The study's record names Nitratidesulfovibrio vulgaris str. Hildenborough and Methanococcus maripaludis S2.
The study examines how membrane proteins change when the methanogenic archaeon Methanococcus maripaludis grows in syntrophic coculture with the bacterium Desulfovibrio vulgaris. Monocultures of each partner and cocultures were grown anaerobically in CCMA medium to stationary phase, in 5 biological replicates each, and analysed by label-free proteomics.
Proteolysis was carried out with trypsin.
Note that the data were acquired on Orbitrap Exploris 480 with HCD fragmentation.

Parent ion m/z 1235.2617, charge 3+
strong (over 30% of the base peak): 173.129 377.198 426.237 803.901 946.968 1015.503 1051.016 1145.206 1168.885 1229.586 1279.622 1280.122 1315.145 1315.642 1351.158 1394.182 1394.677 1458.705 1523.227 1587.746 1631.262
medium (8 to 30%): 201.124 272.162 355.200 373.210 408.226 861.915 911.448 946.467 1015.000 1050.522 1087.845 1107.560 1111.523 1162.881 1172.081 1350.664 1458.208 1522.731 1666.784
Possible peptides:
  SIATASEEQSAASEEIAHAVDEINRITAETSDAMR [90%]
PTMs: none; Chemical formula: C150H247N45O62S; Precursor error: +9.5 ppm; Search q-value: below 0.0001; From protein: Methyl-accepting chemotaxis protein (DVU_1857, Q72AY3); Organism: Nitratidesulfovibrio vulgaris; Order not shown by the fragments: S1-I2, A5-E7, S13-I16, A19-D21, E22-D32, A33-R35
Fragment matches: 377.198 [y3] | 803.901 [y14²⁺] | 946.467 [y17²⁺] | 1015.000 [y18²⁺] | 1050.522 [y19²⁺] | 1279.622 [y23²⁺] | 1315.145 [y24²⁺] | 1350.664 [y25²⁺] | 1394.182 [y26²⁺] | 1458.208 [y27²⁺] | 1522.731 [y28²⁺] | 201.124 [b2] | 272.162 [b3] | 373.210 [b4] | 355.200 [b4-H2O] | 426.237 [b5-H2O] | 173.129 [a2] | 1229.586 [prec-NH3³⁺] | 946.968 [y17²⁺ iso1] | 1015.503 [y18²⁺ iso1] | 1051.016 [y19²⁺ iso1] | 1280.122 [y23²⁺ iso1] | 1315.642 [y24²⁺ iso1] | 1351.158 [y25²⁺ iso1] | 1394.677 [y26²⁺ iso1]